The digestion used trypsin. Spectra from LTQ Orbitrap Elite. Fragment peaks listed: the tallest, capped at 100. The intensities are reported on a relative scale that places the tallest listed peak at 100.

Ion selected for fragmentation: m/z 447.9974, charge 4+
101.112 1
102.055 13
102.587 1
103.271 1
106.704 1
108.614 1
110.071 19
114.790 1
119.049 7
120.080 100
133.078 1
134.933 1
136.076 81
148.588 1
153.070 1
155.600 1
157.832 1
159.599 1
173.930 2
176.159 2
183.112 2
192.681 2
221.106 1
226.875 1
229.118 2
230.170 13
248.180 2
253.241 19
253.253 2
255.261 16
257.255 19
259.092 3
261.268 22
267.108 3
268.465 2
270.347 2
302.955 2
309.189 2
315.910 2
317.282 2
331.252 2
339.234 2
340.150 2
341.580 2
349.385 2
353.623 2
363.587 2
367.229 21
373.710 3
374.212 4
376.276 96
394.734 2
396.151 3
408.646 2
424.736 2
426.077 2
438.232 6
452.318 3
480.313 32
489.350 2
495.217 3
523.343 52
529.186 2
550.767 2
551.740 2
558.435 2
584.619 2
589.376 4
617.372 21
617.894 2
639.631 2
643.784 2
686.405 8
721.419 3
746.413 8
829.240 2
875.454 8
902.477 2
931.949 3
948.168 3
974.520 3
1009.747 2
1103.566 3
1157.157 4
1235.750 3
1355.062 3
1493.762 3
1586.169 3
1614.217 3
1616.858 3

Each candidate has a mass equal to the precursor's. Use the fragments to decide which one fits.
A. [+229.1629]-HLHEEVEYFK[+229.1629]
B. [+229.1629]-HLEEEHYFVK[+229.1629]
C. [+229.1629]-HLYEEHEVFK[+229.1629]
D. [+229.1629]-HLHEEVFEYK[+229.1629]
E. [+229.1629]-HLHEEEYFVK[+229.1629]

A
How many b and y ions does each candidate match? 13 for A, 3 for B, 4 for C, 10 for D and 9 for E.

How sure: 99%
Peak assignments:
- E immonium, 102.055
- H immonium, 110.071
- F immonium, 120.080
- Y immonium, 136.076
- internal-EV, 229.118
- whole tag, 230.170
- internal-EE, 259.092
- internal-HE, 267.108
- b3++, 309.189
- a1+, 339.234
- b1+, 367.229
- b4++, 373.710
- y1+, 376.276
- internal-HEE, 396.151
- b5++, 438.232
- a2+, 452.318
- b2+, 480.313
- internal-HEEV, 495.217
- y2+, 523.343
- a3+, 589.376
- b3+, 617.372
- y3+, 686.405
- b4+, 746.413
- b5+, 875.454
- b6+, 974.520
- b7+, 1103.566